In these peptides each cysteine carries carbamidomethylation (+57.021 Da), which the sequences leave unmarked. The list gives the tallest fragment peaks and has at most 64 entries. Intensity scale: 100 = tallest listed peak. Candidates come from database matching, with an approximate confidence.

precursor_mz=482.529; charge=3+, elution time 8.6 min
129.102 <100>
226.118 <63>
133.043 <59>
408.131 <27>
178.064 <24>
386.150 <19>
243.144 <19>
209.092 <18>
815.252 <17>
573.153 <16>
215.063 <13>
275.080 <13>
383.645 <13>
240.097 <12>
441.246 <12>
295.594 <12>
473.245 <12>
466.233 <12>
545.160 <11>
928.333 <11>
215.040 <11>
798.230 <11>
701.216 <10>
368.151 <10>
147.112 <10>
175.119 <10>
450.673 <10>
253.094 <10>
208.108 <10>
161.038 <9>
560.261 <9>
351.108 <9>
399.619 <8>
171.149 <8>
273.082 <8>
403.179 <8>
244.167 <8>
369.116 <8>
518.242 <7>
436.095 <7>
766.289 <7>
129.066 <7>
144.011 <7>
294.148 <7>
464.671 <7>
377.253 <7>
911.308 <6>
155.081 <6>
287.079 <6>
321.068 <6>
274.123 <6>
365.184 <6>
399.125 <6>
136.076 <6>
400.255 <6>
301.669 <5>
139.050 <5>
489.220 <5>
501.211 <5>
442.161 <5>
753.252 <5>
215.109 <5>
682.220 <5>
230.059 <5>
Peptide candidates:
- CCDHQNLCNKP, firm, 99%
PTMs: only the fixed ones
Formula: C55H88N20O20S3
Neutral mass: 1444.565 Da
Order not shown by the fragments: C8-N9, K10-P11
Peak assignments:
a1: 133.043
y2: 244.167
b4++: 287.079
b2: 321.068
b5++: 351.108
b6-H2O++: 399.125
b6-NH3++: 399.619
b6++: 408.131
b3: 436.095
b7++: 464.671
y4-NH3: 501.211
y4: 518.242
a4: 545.160
b4: 573.153
b5: 701.216
b6-NH3: 798.230
b6: 815.252
b7-NH3: 911.308
b7: 928.333

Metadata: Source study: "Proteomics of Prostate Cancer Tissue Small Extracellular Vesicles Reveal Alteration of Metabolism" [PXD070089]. The sample was prepared from Mus musculus. The study compares the proteome of small extracellular vesicles isolated from orthotopic prostate tumours in nude mice with those from normal prostate tissue, to find metabolic changes linked to prostate cancer. Tumours came from implanted luciferase-labelled prostate cancer cells, and tissues were harvested after four weeks. Conditions of this sample: material: prostate tissue small extracellular vesicles; extract: ultracentrifugation with iodixanol density cushion. Digestion enzyme: trypsin. MS instrument: Q Exactive HF | fragmentation: HCD.